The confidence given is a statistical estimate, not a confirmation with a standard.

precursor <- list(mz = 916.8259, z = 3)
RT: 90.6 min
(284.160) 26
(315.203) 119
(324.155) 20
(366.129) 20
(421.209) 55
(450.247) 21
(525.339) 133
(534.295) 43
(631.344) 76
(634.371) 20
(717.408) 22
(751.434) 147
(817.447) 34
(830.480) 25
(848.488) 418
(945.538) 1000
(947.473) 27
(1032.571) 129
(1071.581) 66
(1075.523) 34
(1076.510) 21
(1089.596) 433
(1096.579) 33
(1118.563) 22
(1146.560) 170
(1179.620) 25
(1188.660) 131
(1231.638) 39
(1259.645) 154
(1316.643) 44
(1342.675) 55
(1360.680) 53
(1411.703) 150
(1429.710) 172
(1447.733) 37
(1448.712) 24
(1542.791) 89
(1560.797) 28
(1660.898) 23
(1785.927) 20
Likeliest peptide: YSDFLALHQALTSLVGSPPPEPLPAK
Chance of being right: 99%
Alternative assignments: none found
PTMs: none
Theoretical neutral mass: 2747.4534 Da
Explained intensity: 89%
Source protein: PX domain-containing protein (SMACR_06654, A0A8S8ZP50)
Location: 49-74
Protein's organism: Sordaria macrospora
Precursor neutral mass: 2747.456 Da
Residues whose order the peaks leave open: Y1-D3, F4-H8, P20-E21, P22-L23, P24-K26
Peak identities: y3 (315.203), y5 (525.339), y7 (751.434), y8 (848.488), y9 (945.538), y10 (1032.571), y11 (1089.596), y12 (1188.660), b3 (366.129), b8 (947.473), b9 (1075.523), b10 (1146.560), b11 (1259.645), b12 (1360.680), b13 (1447.733), b14 (1560.797), y8-H2O (830.480), y11-H2O (1071.581), b12-H2O (1342.675), b13-H2O (1429.710), b14-H2O (1542.791), b17-H2O (1785.927), a10 (1118.563), int. PPE (324.155), int. PPPE (421.209), int. ALHQ (450.247), int. PPEPL (534.295), int. PPPEPL (631.344)

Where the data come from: The sample material stems from Sordaria macrospora. Mycelium ground in liquid nitrogen, buffer extraction, ethanol precipitation, trypsin or GluC digestion; fractionated peptides on Ultimate 3000 nanoLC with Q Exactive HF, or unfractionated on Orbitrap Fusion Lumos for label-free quantification and PRM; PEAKS searches. Digestion was done with trypsin.